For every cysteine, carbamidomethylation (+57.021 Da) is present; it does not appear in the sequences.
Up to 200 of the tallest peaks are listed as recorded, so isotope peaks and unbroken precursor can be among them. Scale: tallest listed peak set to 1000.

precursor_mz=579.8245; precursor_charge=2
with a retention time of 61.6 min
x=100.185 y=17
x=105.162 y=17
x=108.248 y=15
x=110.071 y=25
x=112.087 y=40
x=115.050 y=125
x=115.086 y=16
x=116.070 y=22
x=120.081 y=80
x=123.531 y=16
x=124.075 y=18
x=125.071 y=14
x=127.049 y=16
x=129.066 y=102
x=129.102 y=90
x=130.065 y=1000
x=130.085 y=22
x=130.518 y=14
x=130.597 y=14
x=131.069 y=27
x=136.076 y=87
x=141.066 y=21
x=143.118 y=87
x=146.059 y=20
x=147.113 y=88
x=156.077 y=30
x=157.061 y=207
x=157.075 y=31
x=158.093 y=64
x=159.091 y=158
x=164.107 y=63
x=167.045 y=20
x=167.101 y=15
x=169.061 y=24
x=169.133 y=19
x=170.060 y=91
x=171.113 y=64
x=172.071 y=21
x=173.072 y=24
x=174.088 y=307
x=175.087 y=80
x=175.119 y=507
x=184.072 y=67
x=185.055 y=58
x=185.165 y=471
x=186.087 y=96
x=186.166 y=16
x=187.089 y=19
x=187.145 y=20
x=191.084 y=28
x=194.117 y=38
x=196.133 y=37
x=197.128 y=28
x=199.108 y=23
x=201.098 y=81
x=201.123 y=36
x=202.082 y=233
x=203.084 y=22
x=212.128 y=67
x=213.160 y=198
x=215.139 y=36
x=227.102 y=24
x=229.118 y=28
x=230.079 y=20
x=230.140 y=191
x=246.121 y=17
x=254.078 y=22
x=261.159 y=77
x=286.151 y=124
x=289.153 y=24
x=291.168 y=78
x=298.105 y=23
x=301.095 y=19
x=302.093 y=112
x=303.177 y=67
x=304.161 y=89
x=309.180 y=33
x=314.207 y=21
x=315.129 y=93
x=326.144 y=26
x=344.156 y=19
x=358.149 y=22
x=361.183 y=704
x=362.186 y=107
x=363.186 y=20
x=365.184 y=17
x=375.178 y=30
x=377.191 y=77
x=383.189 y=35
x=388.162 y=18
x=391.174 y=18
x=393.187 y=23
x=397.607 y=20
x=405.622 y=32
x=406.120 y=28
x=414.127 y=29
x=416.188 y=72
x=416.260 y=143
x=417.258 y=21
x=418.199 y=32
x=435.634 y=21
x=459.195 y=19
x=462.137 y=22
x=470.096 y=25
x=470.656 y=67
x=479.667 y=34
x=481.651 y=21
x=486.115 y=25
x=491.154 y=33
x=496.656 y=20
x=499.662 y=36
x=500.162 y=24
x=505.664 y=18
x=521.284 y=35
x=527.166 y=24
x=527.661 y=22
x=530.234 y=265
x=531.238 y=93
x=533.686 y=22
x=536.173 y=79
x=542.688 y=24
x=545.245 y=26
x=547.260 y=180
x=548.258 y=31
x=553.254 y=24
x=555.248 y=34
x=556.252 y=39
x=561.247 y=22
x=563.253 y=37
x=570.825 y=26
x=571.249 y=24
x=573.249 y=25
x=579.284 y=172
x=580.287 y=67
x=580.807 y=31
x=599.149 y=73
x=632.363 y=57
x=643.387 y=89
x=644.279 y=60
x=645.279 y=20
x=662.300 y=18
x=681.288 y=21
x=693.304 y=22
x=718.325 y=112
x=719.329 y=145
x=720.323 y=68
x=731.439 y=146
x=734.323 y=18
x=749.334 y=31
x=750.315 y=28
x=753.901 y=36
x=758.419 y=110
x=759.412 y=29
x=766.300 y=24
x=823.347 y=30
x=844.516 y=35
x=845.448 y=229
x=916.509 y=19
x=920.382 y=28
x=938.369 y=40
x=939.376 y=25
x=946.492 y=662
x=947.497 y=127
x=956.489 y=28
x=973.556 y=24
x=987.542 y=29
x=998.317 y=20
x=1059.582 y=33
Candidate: VLTSDNILQR
Certainty: confident, 99%
Chemical formula: C49H87N15O17; Explained intensity: 25%; Protein: Heme ABC transporter ATP-binding protein (BSQ49_04525, A0A3Q8C972); Residues: 523-532; Residues the ladder does not order: N6-I7
Assigned peaks: y1 +R = 175.119; y2 +Q = 303.177; y3 +L = 416.260; y5 +NI = 643.387; y6 +D = 758.419; y7 +S = 845.448; y8 +T = 946.492; y9 +L = 1059.582; b2 +VL = 213.160; b3 +T = 314.207; y1-NH3 = 158.093; y2-NH3 = 286.151; y9-H2O^2 = 521.284; a2 = 185.165; parent-H2O^2 = 570.825; imm. R-NH3 = 112.087; a2+i = 186.166; y8+i = 947.497

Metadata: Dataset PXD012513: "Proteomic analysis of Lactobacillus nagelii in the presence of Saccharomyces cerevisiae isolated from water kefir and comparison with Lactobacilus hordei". Sample conditions: organism: Liquorilactobacillus hordei; strain: TMW 1.1822; material: whole culture cells; treatment: none (single culture); time: 10 hour; medium: water kefir medium. Proteins were digested with trypsin. Spectra were recorded on Q Exactive HF using HCD fragmentation.